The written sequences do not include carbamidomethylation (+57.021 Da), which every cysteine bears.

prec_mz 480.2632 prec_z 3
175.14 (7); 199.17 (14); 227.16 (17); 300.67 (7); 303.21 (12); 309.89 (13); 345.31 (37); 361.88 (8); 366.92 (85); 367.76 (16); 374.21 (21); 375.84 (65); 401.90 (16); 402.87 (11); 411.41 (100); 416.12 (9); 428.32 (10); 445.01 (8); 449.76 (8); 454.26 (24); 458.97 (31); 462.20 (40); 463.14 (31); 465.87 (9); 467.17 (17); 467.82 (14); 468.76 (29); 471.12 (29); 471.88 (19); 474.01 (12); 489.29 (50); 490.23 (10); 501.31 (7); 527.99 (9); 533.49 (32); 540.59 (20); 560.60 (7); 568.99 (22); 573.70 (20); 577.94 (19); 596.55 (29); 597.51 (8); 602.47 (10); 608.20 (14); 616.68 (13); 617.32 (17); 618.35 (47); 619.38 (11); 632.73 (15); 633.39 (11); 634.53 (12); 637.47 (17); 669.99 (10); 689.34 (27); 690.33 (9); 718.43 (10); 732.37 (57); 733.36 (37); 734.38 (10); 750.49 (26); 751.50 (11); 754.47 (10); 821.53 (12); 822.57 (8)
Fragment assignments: {"175.14": "y1", "300.67": "y5-H2O²⁺", "303.21": "y2", "345.31": "y6²⁺", "366.92": "b7-H2O²⁺", "374.21": "y3", "375.84": "b7²⁺", "401.90": "y7²⁺", "411.41": "b8²⁺", "489.29": "y4", "490.23": "y4 isotope", "533.49": "b10²⁺", "568.99": "b11²⁺ or y10-H2O²⁺", "577.94": "y10²⁺", "618.35": "y5", "619.38": "y5 isotope", "634.53": "y11²⁺", "637.47": "b6", "689.34": "y6", "690.33": "y6 isotope", "750.49": "b7", "751.50": "b7 isotope", "821.53": "b8", "822.57": "b8 isotope"}
Peptide call: GNLRPVLAEDAQR, probability 99%
PTMs: none; Theoretical neutral mass: 1437.7688 Da; Mass error: -0.7 ppm; Explained intensity: 49%; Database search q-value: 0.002; Protein: Integrin alpha-M (ITGAM, P11215); Protein's organism: Homo sapiens; Precursor neutral mass: 1437.768 Da; Order taken from the database: G1-N2, R4-V6

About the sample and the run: Species of origin: Homo sapiens. Sample details: strain: U1 (HIV-1 infected promonocytic cell line); material: cell lysate, PMA-differentiated monocyte-derived macrophages; treatment: biotinylated cannabidiol bait; extract: streptavidin pull-down, high salt wash (TNE300 + 0.1% NP40). Enzyme: trypsin. Which instrument and fragmentation? Orbitrap Fusion and CID. The fragment scans are low resolution (about ±0.5 m/z).